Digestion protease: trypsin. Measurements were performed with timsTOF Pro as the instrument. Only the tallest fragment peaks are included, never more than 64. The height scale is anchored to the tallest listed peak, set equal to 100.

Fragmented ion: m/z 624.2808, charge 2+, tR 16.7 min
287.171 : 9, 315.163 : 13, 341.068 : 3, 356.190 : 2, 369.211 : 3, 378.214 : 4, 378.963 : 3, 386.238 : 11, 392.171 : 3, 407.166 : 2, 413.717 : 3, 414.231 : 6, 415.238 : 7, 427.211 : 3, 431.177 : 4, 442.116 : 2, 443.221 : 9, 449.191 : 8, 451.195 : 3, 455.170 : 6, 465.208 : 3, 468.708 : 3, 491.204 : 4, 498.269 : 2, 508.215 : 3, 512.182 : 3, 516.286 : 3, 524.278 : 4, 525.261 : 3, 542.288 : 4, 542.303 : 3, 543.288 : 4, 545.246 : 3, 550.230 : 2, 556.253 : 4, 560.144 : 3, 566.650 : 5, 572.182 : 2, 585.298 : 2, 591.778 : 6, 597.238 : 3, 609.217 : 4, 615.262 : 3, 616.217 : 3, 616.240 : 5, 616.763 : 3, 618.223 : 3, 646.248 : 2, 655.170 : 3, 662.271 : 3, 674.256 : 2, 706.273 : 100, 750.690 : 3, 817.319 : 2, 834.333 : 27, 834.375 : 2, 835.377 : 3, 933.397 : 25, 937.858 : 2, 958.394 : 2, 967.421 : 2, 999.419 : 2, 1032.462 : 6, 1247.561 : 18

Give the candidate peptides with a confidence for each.
SGAVVQPC[Carbamidomethyl]GGC[Carbamidomethyl]R
Assignment confidence: 0.99

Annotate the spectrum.
a4 at 287.171, b4 at 315.163, a5 at 386.238, y3 at 392.171, b5 at 414.231, y4-H2O at 431.177, y4 at 449.191, y9-NH3++ at 508.215, b6-H2O at 524.278, b6-NH3 at 525.261, b6 at 542.288, y5 at 609.217, y6 at 706.273, y7 at 834.333, y8 at 933.397, y9 at 1032.462, p at 1247.561

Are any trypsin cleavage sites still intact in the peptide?
None were missed.

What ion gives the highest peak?
Assignment for m/z 706.273: y6, i.e. the last 6 residues (PCGGCR), charge 1+.